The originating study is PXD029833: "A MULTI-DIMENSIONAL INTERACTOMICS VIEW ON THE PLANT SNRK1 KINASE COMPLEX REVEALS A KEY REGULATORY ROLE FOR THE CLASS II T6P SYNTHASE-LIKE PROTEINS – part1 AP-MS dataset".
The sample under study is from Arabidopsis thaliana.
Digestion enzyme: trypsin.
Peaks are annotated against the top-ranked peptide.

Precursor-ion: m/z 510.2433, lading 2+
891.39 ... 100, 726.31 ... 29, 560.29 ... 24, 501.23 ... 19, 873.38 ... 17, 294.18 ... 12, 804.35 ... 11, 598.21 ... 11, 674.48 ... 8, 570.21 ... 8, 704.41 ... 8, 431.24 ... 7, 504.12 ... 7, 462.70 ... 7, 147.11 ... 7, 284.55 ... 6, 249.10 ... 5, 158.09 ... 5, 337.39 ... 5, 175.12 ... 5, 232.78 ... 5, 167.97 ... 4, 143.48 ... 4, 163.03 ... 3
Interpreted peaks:
* 147.11 = y_1
* 294.18 = y_2
* 431.24 = y_3
* 560.29 = y_4
* 804.35 = y_6
* 891.39 = y_7
* 726.31 = b_6
* 873.38 = b_7
* 501.23 = precursor-H2O²⁺
Sequence: KSEDEHFK, 0.99
Modified residues: none
Chemical formula: C44H66N12O16
Theoretical neutral mass: 1018.4720 Da
Precursor mass error: +0.1 ppm
Explained intensity: 72%
Cleavages seen: 6 of 7
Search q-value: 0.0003
Measured neutral mass: 1018.472 Da